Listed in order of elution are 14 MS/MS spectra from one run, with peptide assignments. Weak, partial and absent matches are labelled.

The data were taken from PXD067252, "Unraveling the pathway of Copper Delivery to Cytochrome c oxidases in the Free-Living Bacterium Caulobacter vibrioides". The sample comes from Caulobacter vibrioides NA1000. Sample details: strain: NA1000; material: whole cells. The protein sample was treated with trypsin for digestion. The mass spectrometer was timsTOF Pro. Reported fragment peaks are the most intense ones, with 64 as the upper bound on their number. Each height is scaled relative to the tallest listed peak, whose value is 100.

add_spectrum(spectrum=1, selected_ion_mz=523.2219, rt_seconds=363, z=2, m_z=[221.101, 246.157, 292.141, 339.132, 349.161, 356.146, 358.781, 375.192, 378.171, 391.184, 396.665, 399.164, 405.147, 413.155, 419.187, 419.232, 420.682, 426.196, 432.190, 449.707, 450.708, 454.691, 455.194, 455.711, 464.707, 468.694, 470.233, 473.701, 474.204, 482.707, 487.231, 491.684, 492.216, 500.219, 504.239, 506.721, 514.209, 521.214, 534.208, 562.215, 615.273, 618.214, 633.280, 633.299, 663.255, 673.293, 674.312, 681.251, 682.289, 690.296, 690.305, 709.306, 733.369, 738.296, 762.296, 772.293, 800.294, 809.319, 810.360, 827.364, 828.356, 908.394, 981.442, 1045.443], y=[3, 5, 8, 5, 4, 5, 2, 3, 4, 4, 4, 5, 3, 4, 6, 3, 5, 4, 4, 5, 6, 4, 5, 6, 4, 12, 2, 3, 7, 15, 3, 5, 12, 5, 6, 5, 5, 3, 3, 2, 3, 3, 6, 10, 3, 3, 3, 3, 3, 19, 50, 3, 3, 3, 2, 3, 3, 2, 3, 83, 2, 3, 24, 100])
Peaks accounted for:
y2 246.157
b3-CH4SO 292.141
b4-CH4SO 349.161
y3 375.192
b4 413.155
y8²⁺ 449.707
y4 504.239
precursor-H2O²⁺ 514.209
y5-H2O 615.273
y5 633.280
y6 690.305
a7 772.293
b7 800.294
y7 827.364
Putative IDs:
1. M(ox)AHGEEEAR, firm, 99%
Modified residues: oxidation on M1
Chemical formula: C40H64N14O17S
Matched intensity: 35%
Backbone bonds with an ion: 7 of 8
From protein: Tyrosine--tRNA ligase (tyrS, B8GWL9)
Residues: 312-320

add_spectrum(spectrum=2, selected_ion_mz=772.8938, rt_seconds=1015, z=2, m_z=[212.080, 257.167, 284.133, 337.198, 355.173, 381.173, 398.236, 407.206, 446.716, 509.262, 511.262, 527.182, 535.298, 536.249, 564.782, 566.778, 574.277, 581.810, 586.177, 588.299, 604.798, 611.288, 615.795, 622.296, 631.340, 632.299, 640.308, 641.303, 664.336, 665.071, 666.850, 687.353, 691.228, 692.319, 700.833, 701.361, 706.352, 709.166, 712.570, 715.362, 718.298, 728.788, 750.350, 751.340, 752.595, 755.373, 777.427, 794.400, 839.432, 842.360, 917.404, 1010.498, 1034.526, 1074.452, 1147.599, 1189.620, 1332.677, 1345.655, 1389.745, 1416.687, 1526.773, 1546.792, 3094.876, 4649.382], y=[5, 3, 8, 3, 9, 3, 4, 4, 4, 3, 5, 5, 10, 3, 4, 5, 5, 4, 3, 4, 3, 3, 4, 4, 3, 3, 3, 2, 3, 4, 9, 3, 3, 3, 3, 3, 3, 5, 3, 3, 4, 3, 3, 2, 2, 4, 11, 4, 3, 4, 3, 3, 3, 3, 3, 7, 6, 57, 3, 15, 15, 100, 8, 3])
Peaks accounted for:
y3 284.133
y4 355.173
b4 398.236
internal-APTH 407.206
b9-NH3²⁺ 509.262
y6 511.262
b5 535.298
y11²⁺ 574.277
y12-H2O²⁺ 615.795
y7-H2O 622.296
b12²⁺ 631.340
y7 640.308
b6 664.336
b13²⁺ 666.850
internal-PTHEIQ 706.352
y8-H2O 750.350
y8-NH3 751.340
b7 777.427
y10 1010.498
b9 1034.526
b13 1332.677
y13 1345.655
y14 1416.687
Putative IDs:
1. KAPTHEIQEGVAAGH, firm, 99%
Modified residues: none
Chemical formula: C66H105N21O22
Matched intensity: 41%
Backbone bonds with an ion: 11 of 14
From protein: Transporter, major facilitator superfamily (CCNA_01159, A0A0H3C7F8)
Residues: 437-451

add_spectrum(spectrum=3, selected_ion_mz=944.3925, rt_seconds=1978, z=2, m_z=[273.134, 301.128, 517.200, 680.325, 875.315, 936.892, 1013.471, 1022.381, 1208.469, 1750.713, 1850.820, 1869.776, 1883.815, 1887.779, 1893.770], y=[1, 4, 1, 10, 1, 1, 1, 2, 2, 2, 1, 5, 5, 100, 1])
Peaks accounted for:
a2 273.134
b2 301.128
b4 517.200
y6 680.325
b8 875.315
y8 1013.471
b9 1022.381
b10 1208.469
y15 1750.713
precursor 1887.779
Putative IDs:
1. HYTDGGEDFWPGEYSK, good, 90%
Modified residues: none
Chemical formula: C86H110N20O29
Matched intensity: 90%
Backbone bonds with an ion: 6 of 15
From protein: Phosphoesterase (CCNA_01190, A0A0H3C7I9)
Residues: 318-333

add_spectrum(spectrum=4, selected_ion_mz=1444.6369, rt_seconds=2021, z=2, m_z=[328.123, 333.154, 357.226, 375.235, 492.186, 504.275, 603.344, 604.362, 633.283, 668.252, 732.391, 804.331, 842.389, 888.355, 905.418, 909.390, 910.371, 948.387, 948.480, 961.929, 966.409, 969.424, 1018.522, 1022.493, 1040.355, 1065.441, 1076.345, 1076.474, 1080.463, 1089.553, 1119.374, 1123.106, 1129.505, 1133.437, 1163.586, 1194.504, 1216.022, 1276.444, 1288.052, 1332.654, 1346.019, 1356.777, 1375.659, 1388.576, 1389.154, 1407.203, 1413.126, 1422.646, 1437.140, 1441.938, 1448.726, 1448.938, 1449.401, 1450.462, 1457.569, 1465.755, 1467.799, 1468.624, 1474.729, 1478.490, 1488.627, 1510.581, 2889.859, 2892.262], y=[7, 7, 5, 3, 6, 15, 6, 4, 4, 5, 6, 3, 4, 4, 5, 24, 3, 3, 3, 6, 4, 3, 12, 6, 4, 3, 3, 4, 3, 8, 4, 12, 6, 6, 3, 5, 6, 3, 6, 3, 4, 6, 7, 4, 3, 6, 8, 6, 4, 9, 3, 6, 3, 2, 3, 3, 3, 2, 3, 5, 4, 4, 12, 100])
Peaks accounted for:
y3-H2O 357.226
y3 375.235
y4 504.275
y5 603.344
b6 633.283
y6 732.391
b8 909.390
b9-H2O 948.387
y18²⁺ 961.929
b9 966.409
y9 1018.522
b10 1080.463
y10 1089.553
b14 1510.581
Putative IDs:
1. ISSSEEFEGNPM(ox)ADM(ox)AAAASQEVELSR, good, 90%
Modified residues: oxidation on M12 and oxidation on M15
Chemical formula: C117H186N32O49S2
Matched intensity: 24%
Backbone bonds with an ion: 11 of 26
From protein: TonB accessory protein exbB (exbB, A0A0H3CAE9)
Residues: 141-167

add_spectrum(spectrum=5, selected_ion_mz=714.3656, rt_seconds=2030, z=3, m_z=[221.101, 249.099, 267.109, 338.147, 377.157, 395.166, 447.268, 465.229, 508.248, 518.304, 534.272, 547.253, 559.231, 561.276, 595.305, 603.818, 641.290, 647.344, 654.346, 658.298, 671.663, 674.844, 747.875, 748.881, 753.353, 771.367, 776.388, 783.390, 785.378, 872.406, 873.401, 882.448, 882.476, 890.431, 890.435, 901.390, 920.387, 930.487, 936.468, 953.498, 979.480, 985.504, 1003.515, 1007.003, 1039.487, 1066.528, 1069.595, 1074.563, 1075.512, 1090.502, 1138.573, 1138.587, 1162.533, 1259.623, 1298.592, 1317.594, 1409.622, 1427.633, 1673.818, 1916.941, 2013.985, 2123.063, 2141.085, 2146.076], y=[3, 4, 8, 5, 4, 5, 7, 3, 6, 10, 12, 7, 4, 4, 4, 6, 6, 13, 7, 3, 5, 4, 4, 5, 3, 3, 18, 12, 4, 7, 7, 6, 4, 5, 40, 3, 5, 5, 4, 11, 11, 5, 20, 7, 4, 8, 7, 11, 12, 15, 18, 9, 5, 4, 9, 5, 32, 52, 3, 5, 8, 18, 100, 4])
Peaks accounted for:
y4 447.268
y5 518.304
b10²⁺ 534.272
b11-NH3²⁺ 561.276
y6 647.344
b6 654.346
y19³⁺ 671.663
b13-NH3²⁺ 674.844
b14²⁺ 747.875
y7 776.388
b7 783.390
y8-NH3 873.401
b8 882.448
y8 890.431
b9-NH3 936.468
b9 953.498
y9-H2O 985.504
y9 1003.515
y19²⁺ 1007.003
y10 1074.563
b11 1138.573
y12 1259.623
y16 1673.818
precursor 2141.085
Putative IDs:
1. KPELGEEVANAINEEAGSKR, firm, 99%
Modified residues: none
Chemical formula: C89H149N27O34
Matched intensity: 46%
Backbone bonds with an ion: 13 of 19
From protein: Probable oxidoreductase (CCNA_00403, A0A0H3C6R5)
Residues: 59-78

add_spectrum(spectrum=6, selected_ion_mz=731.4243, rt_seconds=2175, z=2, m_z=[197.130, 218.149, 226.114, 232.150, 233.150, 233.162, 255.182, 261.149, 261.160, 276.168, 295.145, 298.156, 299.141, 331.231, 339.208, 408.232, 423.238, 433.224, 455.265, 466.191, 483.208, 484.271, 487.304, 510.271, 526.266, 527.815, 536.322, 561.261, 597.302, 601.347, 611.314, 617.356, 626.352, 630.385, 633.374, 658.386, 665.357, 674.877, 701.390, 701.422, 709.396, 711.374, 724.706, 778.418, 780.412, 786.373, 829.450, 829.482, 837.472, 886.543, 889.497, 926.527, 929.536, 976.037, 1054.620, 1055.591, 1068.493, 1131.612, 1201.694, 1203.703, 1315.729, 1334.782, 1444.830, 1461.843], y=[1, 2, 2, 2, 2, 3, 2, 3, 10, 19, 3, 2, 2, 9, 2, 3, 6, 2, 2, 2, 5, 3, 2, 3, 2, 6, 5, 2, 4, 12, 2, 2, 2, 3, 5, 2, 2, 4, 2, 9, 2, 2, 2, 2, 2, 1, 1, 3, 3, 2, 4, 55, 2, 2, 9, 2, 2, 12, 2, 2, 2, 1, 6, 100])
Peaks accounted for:
y2 218.149
a2 233.162
b2 261.160
internal-FK 276.168
internal-FF 295.145
y3 331.231
b3 408.232
internal-FFK 423.238
y10²⁺ 527.815
b4 536.322
y11²⁺ 601.347
y6 630.385
b5 633.374
b12²⁺ 658.386
y12²⁺ 674.877
y7 701.422
y8 829.482
b8 889.497
y9 926.527
y10 1054.620
b10 1131.612
y11 1201.694
b12 1315.729
precursor 1461.843
Putative IDs:
1. IFFKPQAGELLAK, firm, 99%
Modified residues: none
Chemical formula: C71H112N16O17
Matched intensity: 77%
Backbone bonds with an ion: 11 of 12
From protein: Radical SAM superfamily protein (CCNA_01391, A0A0H3C991)
Residues: 106-118

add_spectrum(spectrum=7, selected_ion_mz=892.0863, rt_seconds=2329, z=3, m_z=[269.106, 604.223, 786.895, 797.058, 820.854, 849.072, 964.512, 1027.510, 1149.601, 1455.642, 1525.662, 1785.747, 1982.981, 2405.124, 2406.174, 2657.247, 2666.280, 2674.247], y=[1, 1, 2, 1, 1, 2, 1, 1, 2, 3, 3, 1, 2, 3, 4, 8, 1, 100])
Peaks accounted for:
b2 269.106
b5-H2O 604.223
y15²⁺ 786.895
y8 964.512
y10 1149.601
b14 1525.662
y22 2406.174
precursor 2674.247
Putative IDs:
1. MHTDHAFYVGGTHANATFLGELER, tentative, 60%

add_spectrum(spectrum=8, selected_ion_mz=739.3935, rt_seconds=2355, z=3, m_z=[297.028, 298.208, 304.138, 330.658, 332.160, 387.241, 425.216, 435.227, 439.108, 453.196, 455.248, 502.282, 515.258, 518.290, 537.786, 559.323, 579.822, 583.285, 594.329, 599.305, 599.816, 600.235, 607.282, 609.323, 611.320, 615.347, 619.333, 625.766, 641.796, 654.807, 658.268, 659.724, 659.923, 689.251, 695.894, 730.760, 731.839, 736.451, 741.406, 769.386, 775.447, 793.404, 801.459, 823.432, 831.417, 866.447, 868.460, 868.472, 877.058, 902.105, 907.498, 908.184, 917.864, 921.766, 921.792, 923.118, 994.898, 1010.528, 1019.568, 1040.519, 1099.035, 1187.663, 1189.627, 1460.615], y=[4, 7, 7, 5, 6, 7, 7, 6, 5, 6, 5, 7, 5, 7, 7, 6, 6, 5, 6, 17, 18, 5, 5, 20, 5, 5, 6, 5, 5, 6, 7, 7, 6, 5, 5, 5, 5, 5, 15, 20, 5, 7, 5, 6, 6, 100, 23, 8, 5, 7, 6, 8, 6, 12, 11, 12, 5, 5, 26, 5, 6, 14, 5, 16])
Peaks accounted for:
internal-PAY 332.160
y8-NH3²⁺ 425.216
y9²⁺ 515.258
b11²⁺ 594.329
y11²⁺ 599.305
b5 609.323
y7 769.386
b7 793.404
y8 866.447
b9 1019.568
b11 1187.663
Putative IDs:
1. MLNIHPSLLPAYPGLDTHAR, good, 90%
Modified residues: none
Chemical formula: C100H158N28O27S
Matched intensity: 38%
Backbone bonds with an ion: 6 of 19
From protein: Phosphoribosylglycinamide formyltransferase (purN, A0A0H3C8S7)
Residues: 109-128

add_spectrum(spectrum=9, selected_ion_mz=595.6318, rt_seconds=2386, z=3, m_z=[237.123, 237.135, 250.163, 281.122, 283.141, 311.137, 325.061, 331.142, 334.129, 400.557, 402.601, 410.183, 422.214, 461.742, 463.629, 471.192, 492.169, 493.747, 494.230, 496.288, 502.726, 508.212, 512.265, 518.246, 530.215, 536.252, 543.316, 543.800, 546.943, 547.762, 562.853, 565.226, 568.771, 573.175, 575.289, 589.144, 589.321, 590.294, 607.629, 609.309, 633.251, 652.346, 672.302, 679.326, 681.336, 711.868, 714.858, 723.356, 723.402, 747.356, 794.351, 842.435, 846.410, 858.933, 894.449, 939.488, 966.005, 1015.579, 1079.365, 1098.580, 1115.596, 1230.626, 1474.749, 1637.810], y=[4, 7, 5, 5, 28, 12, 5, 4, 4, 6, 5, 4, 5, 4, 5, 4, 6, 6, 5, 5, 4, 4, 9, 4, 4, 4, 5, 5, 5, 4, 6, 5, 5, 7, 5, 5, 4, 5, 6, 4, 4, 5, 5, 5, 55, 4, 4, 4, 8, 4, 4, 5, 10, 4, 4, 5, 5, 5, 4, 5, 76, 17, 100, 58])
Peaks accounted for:
a2 283.141
b2 311.137
internal-LRPE 496.288
internal-PENSMI 672.302
y11²⁺ 681.336
y7 846.410
y9-NH3 1098.580
y9 1115.596
y10 1230.626
y12 1474.749
y13 1637.810
Putative IDs:
1. FYIMDLRPENSMIR, good, 90%
Modified residues: none
Chemical formula: C79H125N21O22S2
Matched intensity: 59%
Backbone bonds with an ion: 6 of 13
From protein: Poly(3-hydroxyalkanoate) polymerase (CCNA_01444, A0A0H3C9D4)
Residues: 337-350

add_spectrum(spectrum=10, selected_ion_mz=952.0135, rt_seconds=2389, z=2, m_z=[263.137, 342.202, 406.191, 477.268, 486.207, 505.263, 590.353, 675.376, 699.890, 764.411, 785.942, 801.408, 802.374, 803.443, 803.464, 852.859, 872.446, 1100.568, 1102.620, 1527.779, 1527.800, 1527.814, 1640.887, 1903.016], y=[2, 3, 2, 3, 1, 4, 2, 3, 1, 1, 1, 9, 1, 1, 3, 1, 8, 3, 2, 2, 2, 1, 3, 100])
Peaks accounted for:
b2 263.137
internal-VIE 342.202
a4 477.268
b4 505.263
b6 675.376
y13²⁺ 699.890
y14²⁺ 764.411
y7 801.408
b7 803.464
y8 872.446
y10 1100.568
b10 1102.620
y14 1527.800
y15 1640.887
precursor 1903.016
Putative IDs:
1. YVIELGKDLAPLTDAER, good, 90%
Modified residues: none
Chemical formula: C85H139N21O28
Matched intensity: 92%
Backbone bonds with an ion: 7 of 16
From protein: Cysteine desulfurase subunit SufE (sufE, A0A0H3C7C1)
Residues: 28-44

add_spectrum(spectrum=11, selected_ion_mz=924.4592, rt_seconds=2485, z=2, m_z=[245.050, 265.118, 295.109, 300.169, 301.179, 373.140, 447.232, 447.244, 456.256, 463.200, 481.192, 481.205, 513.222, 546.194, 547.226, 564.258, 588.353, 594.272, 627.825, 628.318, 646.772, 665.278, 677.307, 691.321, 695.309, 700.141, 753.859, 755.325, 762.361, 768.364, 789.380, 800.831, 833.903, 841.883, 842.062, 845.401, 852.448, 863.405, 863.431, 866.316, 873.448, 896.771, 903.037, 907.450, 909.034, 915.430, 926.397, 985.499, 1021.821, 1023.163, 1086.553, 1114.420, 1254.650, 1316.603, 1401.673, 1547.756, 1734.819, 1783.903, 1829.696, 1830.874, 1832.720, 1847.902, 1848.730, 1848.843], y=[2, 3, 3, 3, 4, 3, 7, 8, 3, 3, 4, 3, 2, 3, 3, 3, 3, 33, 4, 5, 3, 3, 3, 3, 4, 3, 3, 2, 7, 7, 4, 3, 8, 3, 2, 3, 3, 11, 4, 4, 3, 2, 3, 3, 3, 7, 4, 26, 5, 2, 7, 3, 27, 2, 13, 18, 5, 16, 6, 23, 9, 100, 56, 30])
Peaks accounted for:
b2 300.169
b3 447.244
internal-FM(ox)PA 463.200
internal-WFM(ox) 481.192
b4 594.272
y13²⁺ 627.825
b5 691.321
b6 762.361
y8 789.380
b7-H2O 845.401
b7 863.405
y10 985.499
y11 1086.553
y13 1254.650
y14 1401.673
y16 1734.819
precursor 1847.902
Putative IDs:
1. LWFM(ox)PATPVLSNGGADR, firm, 99%
Modified residues: oxidation on M4
Chemical formula: C83H126N22O24S
Matched intensity: 47%
Backbone bonds with an ion: 8 of 16
From protein: Ribonucleoside-diphosphate reductase (CCNA_03607, A0A0H3CC10)
Residues: 93-109

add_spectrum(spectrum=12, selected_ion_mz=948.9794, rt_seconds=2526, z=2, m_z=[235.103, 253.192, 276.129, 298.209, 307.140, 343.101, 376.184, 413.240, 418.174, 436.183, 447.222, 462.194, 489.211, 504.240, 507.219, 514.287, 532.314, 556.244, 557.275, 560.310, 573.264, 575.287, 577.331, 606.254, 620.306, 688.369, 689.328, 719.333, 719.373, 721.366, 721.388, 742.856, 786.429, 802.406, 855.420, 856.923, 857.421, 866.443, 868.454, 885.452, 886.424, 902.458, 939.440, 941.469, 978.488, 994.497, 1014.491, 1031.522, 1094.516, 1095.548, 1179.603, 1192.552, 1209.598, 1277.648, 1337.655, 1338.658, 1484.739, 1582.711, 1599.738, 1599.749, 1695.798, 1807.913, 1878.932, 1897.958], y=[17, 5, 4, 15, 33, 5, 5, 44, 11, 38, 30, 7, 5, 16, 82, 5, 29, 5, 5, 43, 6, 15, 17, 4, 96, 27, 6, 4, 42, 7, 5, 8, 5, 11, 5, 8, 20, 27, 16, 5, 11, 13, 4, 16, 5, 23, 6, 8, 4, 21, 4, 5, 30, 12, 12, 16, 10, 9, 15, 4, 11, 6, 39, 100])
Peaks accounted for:
b3 298.209
y2 307.140
internal-IDF 376.184
b4 413.240
y3-H2O 418.174
y3 436.183
y4-H2O 489.211
internal-IDFQ 504.240
y4 507.219
a5 532.314
b5 560.310
y5 620.306
b6 688.369
y6 719.373
y12²⁺ 742.856
b7 802.406
y14²⁺ 856.923
y7 866.443
b8-H2O 885.452
b8-NH3 886.424
y8 994.497
b9-NH3 1014.491
b9 1031.522
y9 1095.548
y10-NH3 1192.552
y10 1209.598
b11 1277.648
y11 1337.655
y11 M+1 1338.658
y12 1484.739
y13-NH3 1582.711
y13 1599.749
y14-NH3 1695.798
y15-H2O 1807.913
Putative IDs:
1. AIIDFQNTQFVLAEC(cam)K, firm, 99%
Modified residues: carbamidomethylation on C15
Chemical formula: C85H133N21O26S
Matched intensity: 65%
Backbone bonds with an ion: 13 of 15
From protein: Acyl-[acyl-carrier-protein] dehydrogenase MbtN (CCNA_00077, A0A0H3C2N9)
Residues: 288-303

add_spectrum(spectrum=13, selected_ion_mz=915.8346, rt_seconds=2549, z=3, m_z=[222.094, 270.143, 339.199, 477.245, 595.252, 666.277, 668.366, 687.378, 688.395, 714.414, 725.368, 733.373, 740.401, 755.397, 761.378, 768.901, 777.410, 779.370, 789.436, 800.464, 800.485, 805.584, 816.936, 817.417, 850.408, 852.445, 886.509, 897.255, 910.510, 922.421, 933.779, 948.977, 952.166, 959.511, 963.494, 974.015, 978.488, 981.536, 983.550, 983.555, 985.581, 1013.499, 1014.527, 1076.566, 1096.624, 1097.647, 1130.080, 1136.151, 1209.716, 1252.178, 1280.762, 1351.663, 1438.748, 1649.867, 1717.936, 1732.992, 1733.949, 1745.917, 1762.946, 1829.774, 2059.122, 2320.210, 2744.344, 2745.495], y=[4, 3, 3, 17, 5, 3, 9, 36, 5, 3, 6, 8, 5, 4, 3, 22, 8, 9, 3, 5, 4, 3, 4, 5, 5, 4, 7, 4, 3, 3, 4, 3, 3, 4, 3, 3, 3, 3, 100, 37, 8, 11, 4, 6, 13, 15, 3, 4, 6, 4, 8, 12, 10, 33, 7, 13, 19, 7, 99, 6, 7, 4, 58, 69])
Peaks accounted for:
b4 477.245
b6 687.378
b14²⁺ 733.373
b15²⁺ 768.901
b16-NH3²⁺ 816.936
y9 886.509
y20²⁺ 981.536
y10 983.550
b9 1013.499
y11 1096.624
y12 1209.716
y13 1280.762
b16 1649.867
y18 1732.992
b17-NH3 1745.917
b17 1762.946
y21 2059.122
precursor 2745.495
Putative IDs:
1. YGKQPIPNDPGNALALLPGSNLSLAPK, good, 90%
Modified residues: none
Chemical formula: C124H201N33O37
Matched intensity: 58%
Backbone bonds with an ion: 9 of 26
From protein: TonB-dependent receptor (CCNA_03444, A0A0H3CDA5)
Residues: 686-712

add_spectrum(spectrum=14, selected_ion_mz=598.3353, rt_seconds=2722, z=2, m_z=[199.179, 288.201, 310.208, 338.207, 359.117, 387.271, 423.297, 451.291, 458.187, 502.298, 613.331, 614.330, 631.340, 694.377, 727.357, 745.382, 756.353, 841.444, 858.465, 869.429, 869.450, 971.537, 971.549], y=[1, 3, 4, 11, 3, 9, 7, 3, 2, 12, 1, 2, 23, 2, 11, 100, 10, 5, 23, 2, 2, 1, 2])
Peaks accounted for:
y2 288.201
a3 310.208
b3 338.207
internal-NED 359.117
y3 387.271
a4 423.297
b4 451.291
internal-NEDV 458.187
y4 502.298
y5-H2O 613.331
y5 631.340
b6 694.377
y6 745.382
y7-NH3 841.444
y7 858.465
y8 971.549
Putative IDs:
1. (pyro)-QLLINEDVLR, firm, 99%
Modified residues: cyclisation to pyroglutamate on the N-terminus
Chemical formula: C53H90N14O17
Matched intensity: 87%
Backbone bonds with an ion: 7 of 9
From protein: Small ribosomal subunit protein bS6 (rpsF, B8GVN6)
Residues: 78-87